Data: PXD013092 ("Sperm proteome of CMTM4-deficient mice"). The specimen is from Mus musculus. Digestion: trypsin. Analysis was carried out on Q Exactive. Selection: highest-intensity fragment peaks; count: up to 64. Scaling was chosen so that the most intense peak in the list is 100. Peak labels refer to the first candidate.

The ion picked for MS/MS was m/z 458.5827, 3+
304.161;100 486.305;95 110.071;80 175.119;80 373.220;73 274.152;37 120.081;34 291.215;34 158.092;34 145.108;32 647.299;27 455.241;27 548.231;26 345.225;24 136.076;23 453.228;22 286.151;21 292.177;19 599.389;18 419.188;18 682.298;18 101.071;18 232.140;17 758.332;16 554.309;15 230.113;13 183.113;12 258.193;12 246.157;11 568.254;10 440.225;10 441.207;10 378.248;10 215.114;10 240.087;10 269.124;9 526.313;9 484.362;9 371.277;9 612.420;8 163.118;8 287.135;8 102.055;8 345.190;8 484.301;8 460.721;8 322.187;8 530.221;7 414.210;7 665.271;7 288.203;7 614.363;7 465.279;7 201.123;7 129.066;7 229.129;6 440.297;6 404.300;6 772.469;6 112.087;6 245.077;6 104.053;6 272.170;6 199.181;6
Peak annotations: 175.119 = y1 +R; 304.161 = y2 +E; 419.188 = y3 +D; 548.231 = y4 +E; 647.299 = y5 +V; 274.152 = b1 +[iTRAQ4plex]-E; 373.220 = b2 +V; 486.305 = b3 +L; 599.389 = b4 +L; 158.092 = y1-NH3; 286.151 = y2-H2O; 287.135 = y2-NH3; 530.221 = y4-H2O; 758.332 = y6-NH3; 246.157 = a1; 345.225 = a2; 245.077 = int(ED); 101.071 = Q immonium; 102.055 = E immonium; 112.087 = R-NH3 immonium; 145.108 = tag ion
Hits:
#1 [iTRAQ4plex]-EVLLQVEDER | 0.99
PTMs: an iTRAQ 4-plex tag on the N-terminus
Calculated monoisotopic mass: 1372.7320 Da
Explained intensity: 54%
From protein: Myosin-11 (Myh11, O08638)
Organism: Mus musculus
Stretches of unproven order: none